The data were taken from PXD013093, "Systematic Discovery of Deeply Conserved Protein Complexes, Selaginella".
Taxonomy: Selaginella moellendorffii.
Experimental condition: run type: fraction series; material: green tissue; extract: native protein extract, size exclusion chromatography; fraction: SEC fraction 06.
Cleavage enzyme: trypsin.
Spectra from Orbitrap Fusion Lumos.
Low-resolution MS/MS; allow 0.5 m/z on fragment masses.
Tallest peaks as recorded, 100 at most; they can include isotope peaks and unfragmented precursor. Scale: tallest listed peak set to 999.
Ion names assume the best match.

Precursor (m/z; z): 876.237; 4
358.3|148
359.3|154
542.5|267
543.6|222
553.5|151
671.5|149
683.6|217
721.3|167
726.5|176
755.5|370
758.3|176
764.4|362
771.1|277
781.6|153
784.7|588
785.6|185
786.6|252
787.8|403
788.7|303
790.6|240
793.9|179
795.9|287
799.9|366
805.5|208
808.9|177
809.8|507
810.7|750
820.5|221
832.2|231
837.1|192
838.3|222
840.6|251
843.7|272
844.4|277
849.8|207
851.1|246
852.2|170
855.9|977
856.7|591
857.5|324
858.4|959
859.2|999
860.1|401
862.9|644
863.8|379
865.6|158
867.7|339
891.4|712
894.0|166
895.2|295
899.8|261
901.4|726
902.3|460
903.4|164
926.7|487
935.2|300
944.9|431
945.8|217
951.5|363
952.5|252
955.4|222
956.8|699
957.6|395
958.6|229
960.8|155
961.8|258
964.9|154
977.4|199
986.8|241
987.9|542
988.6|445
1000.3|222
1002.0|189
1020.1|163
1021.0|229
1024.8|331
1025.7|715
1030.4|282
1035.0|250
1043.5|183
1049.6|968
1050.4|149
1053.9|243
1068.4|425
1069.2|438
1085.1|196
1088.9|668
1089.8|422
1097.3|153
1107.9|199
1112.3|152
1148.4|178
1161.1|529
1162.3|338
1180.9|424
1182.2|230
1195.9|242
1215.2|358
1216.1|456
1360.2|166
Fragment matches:
358.3  y(4)
542.5  y(6) +LA
671.5  y(7) +E
784.7  y(8) +I
855.9  y(9) +A
956.8  y(10) +T
858.4  y(17)²⁺
1024.8  b(18)²⁺
1088.9  b(19)²⁺ +Q
1180.9  b(21)²⁺ +LA
787.8  b(21)³⁺
1360.2  b(25)²⁺
944.9  b(26)³⁺ +I
987.9  b(27)³⁺ +E
1025.7  b(28)³⁺ +L
1195.9  y(13)-H2O
1053.9  b(9)-NH3
951.5  y(19)²⁺ or b(17)²⁺
785.6  y(8) M+1
856.7  y(9) M+1
957.6  y(10) M+1
Peptide matches: {"LLDPIKDKFPAISYADLFQLASVTAIELAGGPK": "strong, 90%"}
Molecular formula: C164H261N37O47
Cleavages seen: 11 of 32
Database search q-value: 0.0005
Observed mass: 3500.919 Da
Order not shown by the fragments: L1-D16, L17-F18, L20-A21, S22-V23, G30-K33